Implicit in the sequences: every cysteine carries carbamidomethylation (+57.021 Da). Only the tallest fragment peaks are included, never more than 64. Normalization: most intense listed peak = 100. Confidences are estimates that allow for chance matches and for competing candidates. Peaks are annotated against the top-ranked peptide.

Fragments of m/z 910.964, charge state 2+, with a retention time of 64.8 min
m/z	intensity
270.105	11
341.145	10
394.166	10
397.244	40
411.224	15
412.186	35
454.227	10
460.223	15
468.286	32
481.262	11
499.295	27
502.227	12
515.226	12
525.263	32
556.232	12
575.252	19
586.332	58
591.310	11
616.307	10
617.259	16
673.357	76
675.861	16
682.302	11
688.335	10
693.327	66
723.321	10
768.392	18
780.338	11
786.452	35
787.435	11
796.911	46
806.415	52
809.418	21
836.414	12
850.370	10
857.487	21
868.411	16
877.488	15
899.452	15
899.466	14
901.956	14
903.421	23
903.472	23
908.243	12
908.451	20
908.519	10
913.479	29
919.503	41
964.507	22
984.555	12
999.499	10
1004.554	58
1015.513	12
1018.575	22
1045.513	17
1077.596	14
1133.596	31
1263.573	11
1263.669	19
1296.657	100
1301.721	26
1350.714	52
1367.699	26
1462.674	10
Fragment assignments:
1296.657: y10
693.327: y5
806.415: y6
796.911: y14++
919.503: y7
525.263: b6
1133.596: y9
1367.699: y11
1018.575: y8
768.392: y13++
901.956: p-H2O++
1015.513: b10
454.227: b5
688.335: b7
341.145: DGPA internal
Match: IDGPAAYDVLINFEQR
ID confidence: 0.99
Chemical formula: C82H125N21O26
Monoisotopic mass: 1819.9105 Da
Bond coverage: 9 of 15
Measured neutral mass: 1819.913 Da
Residues the ladder does not order: I1-D2, P4-A5, N12-R16

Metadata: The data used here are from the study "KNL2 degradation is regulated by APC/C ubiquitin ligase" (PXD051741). Sampled organism(s): Arabidopsis thaliana. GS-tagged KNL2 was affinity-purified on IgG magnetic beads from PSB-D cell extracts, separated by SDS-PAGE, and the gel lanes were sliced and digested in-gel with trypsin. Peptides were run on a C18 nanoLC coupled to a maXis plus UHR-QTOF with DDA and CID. Conditions of this sample: extract: IgG bead affinity purification, in-gel tryptic digest. Digested with trypsin. The experiment used maXis as its mass spectrometer.